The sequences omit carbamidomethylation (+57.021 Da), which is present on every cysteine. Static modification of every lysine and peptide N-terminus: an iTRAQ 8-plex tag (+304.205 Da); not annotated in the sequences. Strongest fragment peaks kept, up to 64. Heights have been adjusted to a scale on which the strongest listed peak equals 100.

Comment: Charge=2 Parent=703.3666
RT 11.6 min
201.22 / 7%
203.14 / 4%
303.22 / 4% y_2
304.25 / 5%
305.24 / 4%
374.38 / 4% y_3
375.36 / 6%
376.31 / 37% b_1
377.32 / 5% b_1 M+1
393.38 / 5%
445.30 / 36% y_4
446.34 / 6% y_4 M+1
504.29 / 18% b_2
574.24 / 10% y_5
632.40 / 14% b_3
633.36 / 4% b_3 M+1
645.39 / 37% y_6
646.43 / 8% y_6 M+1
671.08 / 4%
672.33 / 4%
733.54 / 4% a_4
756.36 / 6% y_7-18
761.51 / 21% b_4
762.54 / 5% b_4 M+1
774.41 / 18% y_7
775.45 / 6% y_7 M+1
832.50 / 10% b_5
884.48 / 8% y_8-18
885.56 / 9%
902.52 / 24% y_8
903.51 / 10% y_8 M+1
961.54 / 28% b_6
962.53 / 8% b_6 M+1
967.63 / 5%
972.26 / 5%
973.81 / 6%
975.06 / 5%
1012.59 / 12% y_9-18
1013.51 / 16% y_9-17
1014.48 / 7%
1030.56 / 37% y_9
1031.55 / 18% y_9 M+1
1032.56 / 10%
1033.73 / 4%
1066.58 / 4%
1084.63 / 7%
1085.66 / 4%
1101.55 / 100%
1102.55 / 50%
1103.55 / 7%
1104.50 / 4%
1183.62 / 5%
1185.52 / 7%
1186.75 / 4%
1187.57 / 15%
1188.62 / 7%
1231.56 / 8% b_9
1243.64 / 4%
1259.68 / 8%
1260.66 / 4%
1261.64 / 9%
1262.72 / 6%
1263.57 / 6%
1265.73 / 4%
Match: AQQEAEAAQR
Probability: 0.99
Alternatives: -
Formula: C50[13C]7H96N19[15N]O21 | Calculated mass: 1404.7264 Da | Precursor mass error: -5.5 ppm | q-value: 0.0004

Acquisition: The sample originates from Rattus rattus. Conditions of this sample: material: INS-1E insulinoma cells; strain: INS-1E. Proteolysis was carried out with trypsin. The mass spectrometer used was LTQ Orbitrap Velos, with CID as the fragmentation method. Fragment masses are of low resolution, good to about 0.5 m/z.